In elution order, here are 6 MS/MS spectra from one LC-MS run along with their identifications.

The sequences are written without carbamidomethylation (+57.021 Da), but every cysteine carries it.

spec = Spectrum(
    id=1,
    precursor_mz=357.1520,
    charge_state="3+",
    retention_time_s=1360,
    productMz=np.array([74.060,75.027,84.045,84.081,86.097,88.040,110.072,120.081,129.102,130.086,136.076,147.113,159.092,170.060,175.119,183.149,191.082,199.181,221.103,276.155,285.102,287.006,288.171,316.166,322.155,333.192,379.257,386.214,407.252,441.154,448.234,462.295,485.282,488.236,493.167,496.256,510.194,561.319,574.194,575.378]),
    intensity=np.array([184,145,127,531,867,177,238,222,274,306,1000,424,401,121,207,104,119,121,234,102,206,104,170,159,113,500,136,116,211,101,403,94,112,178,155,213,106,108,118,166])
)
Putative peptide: M[Oxidation]HSSDYWK [high, 99%]
Calculated mass: 1068.4335 Da | Bond coverage: 4 of 7
Peaks accounted for: 74.06 -> y1^2, 84.08 -> imm K-NH3, 88.04 -> imm D, 110.07 -> imm H, 129.10 -> y1-H2O, 130.09 -> y1-NH3, 136.08 -> imm Y, 147.11 -> y1, 159.09 -> imm W, 221.10 -> b2-CH4SO, 285.10 -> b2, 316.17 -> y2-NH3, 333.19 -> y2, 441.15 -> b4-H2O, 496.26 -> y3, 510.19 -> b5-CH4SO, 574.19 -> b5

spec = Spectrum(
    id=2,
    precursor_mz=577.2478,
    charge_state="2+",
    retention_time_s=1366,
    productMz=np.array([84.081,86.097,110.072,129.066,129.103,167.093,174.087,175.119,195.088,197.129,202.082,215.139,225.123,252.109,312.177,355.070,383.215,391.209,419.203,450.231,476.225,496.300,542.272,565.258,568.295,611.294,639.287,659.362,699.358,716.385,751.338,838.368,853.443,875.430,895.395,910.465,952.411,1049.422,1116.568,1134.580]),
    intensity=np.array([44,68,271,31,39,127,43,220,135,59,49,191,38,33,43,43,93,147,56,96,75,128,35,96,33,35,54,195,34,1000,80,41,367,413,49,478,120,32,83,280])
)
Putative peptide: NSGGSWDSSTR [fairly high, 90%]
Calculated mass: 1152.4796 Da | Bond coverage: 7 of 10
Peaks accounted for: 174.09 -> a2, 175.12 -> y1, 202.08 -> b2, 450.23 -> y4, 565.26 -> y5, 751.34 -> y6, 838.37 -> y7, 895.40 -> y8, 952.41 -> y9
Apparently also in the isolation window: EIGHGYLAHR (2+), giving 312.18 -> y2, 383.22 -> y3, 496.30 -> y4, 659.36 -> y5, 716.39 -> y6, 853.44 -> y7, 910.47 -> y8

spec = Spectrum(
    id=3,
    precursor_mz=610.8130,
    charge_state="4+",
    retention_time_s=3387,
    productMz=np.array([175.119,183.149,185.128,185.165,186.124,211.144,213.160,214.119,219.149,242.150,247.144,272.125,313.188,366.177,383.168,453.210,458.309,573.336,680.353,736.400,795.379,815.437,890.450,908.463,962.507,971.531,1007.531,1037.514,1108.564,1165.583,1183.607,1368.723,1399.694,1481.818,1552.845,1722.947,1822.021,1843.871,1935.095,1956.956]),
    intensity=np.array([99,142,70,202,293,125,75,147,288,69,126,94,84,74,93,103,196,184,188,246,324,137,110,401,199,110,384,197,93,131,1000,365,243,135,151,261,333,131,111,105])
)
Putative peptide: IVGDVLGSYHPHGDASVYDALVR [fairly high, 90%]
Calculated mass: 2439.2183 Da | Bond coverage: 10 of 22
Peaks accounted for: 175.12 -> y1, 185.17 -> a2, 213.16 -> b2, 272.13 -> internal VGD, 458.31 -> y4, 573.34 -> y5, 736.40 -> y6, 1108.56 -> y10, 1165.58 -> y11, 1399.69 -> y13, 1843.87 -> y17, 1956.96 -> y18
Apparently also in the isolation window: FVYPLVGLAIGKPDENTQVKPR (4+), giving 247.14 -> b2, 971.53 -> y8, 1183.61 -> y10, 1368.72 -> y12, 1552.85 -> y14, 1722.95 -> y16, 1822.02 -> y17, 1935.10 -> y18

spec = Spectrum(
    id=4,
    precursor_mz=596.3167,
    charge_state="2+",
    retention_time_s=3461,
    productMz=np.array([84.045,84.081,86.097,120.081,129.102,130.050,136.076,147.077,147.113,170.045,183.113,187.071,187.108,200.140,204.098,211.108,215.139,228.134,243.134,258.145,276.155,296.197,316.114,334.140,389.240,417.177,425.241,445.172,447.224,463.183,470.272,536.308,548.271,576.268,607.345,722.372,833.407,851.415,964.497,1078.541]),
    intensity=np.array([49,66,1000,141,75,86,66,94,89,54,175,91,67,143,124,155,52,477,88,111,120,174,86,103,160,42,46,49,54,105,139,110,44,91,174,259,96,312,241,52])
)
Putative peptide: LNIEDAFIEK [high, 99%]
Calculated mass: 1190.6183 Da | Bond coverage: 9 of 9
Peaks accounted for: 84.05 -> imm E-H2O, 84.08 -> imm K-NH3, 86.10 -> imm L/I, 120.08 -> imm F, 129.10 -> y1-H2O, 147.11 -> y1, 187.07 -> internal DA, 200.14 -> a2, 211.11 -> b2-NH3, 215.14 -> internal IE-CO, 228.13 -> b2, 243.13 -> internal IE, 258.15 -> y2-H2O, 276.16 -> y2, 316.11 -> internal EDA, 334.14 -> internal DAF, 389.24 -> y3, 447.22 -> internal DAFI, 463.18 -> internal EDAF, 536.31 -> y4, 607.35 -> y5, 722.37 -> y6, 833.41 -> y7-H2O, 851.42 -> y7, 964.50 -> y8, 1078.54 -> y9

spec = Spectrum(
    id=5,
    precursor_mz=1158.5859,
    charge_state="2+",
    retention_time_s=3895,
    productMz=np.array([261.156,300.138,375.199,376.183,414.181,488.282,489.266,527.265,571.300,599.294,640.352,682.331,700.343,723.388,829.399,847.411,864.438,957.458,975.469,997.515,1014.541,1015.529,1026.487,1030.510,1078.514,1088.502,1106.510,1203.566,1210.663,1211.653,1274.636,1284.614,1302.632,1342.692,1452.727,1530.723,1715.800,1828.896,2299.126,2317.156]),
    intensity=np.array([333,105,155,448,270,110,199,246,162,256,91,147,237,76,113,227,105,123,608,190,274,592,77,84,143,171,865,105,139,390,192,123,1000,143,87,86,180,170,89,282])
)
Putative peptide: YLGGAHTFQMPVPMANIINGGK [high, 99%]
Calculated mass: 2315.1555 Da | Bond coverage: 12 of 21
Peaks accounted for: 261.16 -> y3, 300.14 -> internal PMA, 375.20 -> y4, 414.18 -> internal PMAN, 488.28 -> y5, 527.27 -> internal PMANI, 571.30 -> a6, 599.29 -> b6, 640.35 -> internal PMANII, 682.33 -> b7-H2O, 700.34 -> b7, 829.40 -> b8-H2O, 847.41 -> b8, 957.46 -> b9-H2O, 975.47 -> b9, 997.52 -> y10-NH3, 1014.54 -> y10, 1078.51 -> a10, 1088.50 -> b10-H2O, 1106.51 -> b10, 1203.57 -> b11, 1210.66 -> y12, 1274.64 -> a12, 1284.61 -> b12-H2O, 1302.63 -> b12, 1452.73 -> y14-NH3, 1530.72 -> b14, 1715.80 -> b16, 1828.90 -> b17

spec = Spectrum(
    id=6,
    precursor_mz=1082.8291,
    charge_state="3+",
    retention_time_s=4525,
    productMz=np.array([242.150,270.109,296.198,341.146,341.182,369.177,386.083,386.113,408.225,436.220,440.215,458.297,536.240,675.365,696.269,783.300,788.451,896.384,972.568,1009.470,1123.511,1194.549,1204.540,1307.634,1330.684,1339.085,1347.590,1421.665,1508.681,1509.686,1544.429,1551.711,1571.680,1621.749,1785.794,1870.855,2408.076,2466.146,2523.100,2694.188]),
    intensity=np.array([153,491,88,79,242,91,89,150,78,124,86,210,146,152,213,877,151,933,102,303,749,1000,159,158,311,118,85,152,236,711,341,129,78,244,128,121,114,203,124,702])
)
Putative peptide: AIGPDVGNDGINDHSYAENLANILSCMEEK [fairly high, 90%]
Calculated mass: 3245.4605 Da | Bond coverage: 14 of 29
Peaks accounted for: 242.15 -> b3, 270.11 -> internal GPD, 369.18 -> internal GPDV, 436.22 -> b5-H2O, 536.24 -> y4, 696.27 -> y5, 783.30 -> y6, 896.38 -> y7, 1009.47 -> y8, 1123.51 -> y9, 1194.55 -> y10, 1204.54 -> y21^2, 1307.63 -> y11, 1339.09 -> y24-NH3^2, 1347.59 -> y24^2, 1421.67 -> y12, 1621.75 -> y14, 2408.08 -> y21, 2523.10 -> y22, 2694.19 -> y24
Apparently also in the isolation window: LSLFCNVDQDAIIENLTAK (2+), giving 675.37 -> y6, 788.45 -> y7, 972.57 -> y9, 1330.68 -> y12

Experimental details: Experimental condition: organism: Treponema phagedenis; material: cell pellet. Protease for the digest: trypsin. The mass spectrometer used for acquisition was Q Exactive.